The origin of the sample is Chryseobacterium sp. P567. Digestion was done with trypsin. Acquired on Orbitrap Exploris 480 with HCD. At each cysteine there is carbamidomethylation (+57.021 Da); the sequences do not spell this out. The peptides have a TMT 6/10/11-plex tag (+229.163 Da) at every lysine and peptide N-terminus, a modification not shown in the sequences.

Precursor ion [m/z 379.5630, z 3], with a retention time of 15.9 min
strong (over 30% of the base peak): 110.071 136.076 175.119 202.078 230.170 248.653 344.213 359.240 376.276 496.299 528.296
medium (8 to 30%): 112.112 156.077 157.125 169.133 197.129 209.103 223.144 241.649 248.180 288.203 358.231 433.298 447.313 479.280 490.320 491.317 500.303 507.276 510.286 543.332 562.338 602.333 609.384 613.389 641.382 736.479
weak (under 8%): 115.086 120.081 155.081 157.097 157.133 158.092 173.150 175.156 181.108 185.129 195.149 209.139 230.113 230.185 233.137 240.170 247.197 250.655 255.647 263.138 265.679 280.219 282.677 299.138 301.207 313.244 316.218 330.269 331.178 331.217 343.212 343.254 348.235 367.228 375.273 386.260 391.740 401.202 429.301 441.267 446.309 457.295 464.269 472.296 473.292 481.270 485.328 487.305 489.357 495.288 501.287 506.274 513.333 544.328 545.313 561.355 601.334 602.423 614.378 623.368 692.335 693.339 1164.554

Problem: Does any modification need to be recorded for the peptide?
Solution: No modifications to list.

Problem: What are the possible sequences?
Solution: NPSLHAIR, probability 0.99

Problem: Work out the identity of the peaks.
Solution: 175.12 -> y(1), 288.20 -> y(2), 359.24 -> y(3), 496.30 -> y(4), 248.65 -> y(4)(2+), 609.38 -> y(5), 344.21 -> b(1), 441.27 -> b(2), 528.30 -> b(3), 641.38 -> b(4), 158.09 -> y(1)-NH3, 510.29 -> b(3)-H2O, 623.37 -> b(4)-H2O, 316.22 -> a(1), 500.30 -> a(3), 613.39 -> a(4), 506.27 -> int. PSLHA, 110.07 -> imm. H, 230.17 -> intact tag

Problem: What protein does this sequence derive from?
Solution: Insulinase family protein (EU348_21315, A0A411DTD9, Chryseobacterium indologenes), residues 261 to 268.

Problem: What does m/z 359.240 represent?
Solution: Ion y(3) is the peak at m/z 359.240: the last 3 residues (AIR), charge 1+.

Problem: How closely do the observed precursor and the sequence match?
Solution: +0.6 ppm, based on a calculated m/z of 379.5628.

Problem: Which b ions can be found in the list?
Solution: b1, b2, b3 and b4.